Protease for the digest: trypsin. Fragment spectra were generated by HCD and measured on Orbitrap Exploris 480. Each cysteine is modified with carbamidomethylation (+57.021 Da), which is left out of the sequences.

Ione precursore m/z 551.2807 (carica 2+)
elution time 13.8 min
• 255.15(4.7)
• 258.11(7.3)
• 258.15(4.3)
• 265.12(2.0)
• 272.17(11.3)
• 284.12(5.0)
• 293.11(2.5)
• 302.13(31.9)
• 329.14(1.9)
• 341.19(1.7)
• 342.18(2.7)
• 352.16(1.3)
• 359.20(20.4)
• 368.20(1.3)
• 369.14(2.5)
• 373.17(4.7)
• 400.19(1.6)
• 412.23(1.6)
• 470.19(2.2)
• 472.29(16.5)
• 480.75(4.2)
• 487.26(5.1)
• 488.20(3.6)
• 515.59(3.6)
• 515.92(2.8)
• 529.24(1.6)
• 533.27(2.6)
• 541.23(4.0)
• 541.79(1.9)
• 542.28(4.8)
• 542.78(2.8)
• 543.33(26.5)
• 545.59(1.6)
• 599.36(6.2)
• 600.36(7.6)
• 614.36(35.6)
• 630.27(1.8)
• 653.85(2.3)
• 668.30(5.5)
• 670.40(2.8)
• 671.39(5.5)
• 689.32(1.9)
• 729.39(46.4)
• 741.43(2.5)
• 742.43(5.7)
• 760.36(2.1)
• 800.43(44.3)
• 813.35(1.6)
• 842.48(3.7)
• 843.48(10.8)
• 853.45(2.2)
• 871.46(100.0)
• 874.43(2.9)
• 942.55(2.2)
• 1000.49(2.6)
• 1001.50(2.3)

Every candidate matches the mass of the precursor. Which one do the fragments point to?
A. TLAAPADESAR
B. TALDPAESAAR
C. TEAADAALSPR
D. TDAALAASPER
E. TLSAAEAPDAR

C, TEAADAALSPR. Tally of matched b and y ions: 2 for A, 2 for B, 12 for C, 1 for D and 1 for E.

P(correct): 0.99
Identified fragments:
255.15: y2-NH3
258.11: internal AAD
272.17: y2
284.12: b3-H2O
302.13: b3
329.14: internal AADA
342.18: y3-NH3
359.20: y3
373.17: b4
470.19: b5-H2O
472.29: y4
488.20: b5
541.23: b6-H2O
543.33: y5
614.36: y6
630.27: b7
729.39: y7
800.43: y8
853.45: y9-H2O
871.46: y9